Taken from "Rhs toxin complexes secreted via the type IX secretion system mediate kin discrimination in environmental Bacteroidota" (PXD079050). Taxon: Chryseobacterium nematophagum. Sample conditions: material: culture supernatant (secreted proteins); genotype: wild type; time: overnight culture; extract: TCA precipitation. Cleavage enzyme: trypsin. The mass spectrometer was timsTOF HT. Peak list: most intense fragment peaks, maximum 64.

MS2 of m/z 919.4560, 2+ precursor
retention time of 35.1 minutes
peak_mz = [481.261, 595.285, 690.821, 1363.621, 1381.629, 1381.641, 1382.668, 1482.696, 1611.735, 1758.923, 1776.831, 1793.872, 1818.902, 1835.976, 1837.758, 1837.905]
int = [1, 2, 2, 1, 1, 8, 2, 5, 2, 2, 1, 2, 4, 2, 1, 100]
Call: LIETPSVKDEMN[Deamidated]GTFR - medium
Neutral mass: 1836.897 Da
Identified fragments:
- y5, 595.285
- y12-H2O, 1363.621
- y12, 1381.641
- y13, 1482.696
- y14, 1611.735
- precursor, 1837.905